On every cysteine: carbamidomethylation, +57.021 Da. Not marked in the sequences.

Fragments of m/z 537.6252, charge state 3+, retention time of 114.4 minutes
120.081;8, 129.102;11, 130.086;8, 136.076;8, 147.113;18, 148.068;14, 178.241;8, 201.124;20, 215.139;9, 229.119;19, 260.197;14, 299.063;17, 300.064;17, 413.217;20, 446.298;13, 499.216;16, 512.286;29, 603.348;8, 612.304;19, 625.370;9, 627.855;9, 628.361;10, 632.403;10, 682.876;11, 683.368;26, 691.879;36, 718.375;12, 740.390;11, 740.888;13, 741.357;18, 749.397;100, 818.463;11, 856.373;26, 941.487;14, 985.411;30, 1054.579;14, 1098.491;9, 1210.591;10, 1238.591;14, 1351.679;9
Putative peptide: IDQSILTGESVSVIK and a sodium ion in place of a proton (+21.982 Da), position not fixed by the fragments (0.90)
Source protein: Calcium-transporting ATPase (sca-1, G5EEK8) | Protein positions: 177-191
What each peak is: 129.10 y(1)-H2O | 130.09 y(1)-NH3 | 147.11 y(1) | 201.12 a(2) | 215.14 y(4)-NH3(2+) | 229.12 b(2) | 260.20 y(2) | 446.30 y(4) | 627.86 y(12)(2+) | 628.36 y(12)(2+)+i | 632.40 y(6) | 682.88 y(13)-H2O(2+) | 683.37 y(13)-NH3(2+) | 691.88 y(13)(2+) | 740.39 y(14)-H2O(2+) | 740.89 y(14)-NH3(2+) | 749.40 y(14)(2+) | 941.49 y(9) | 1054.58 y(10) | 1351.68 b(13)

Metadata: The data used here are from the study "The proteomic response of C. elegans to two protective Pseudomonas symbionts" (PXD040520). In terms of species, the sample is from Caenorhabditis elegans. Recorded for this sample: material: whole body; genotype: wild type; treatment: Escherichia coli OP50 (control); time: 12 h post L4 (young adult); medium: peptone-free medium plates. Peptides were produced with trypsin as the protease. MS/MS on Orbitrap Fusion Lumos, fragmentation by HCD.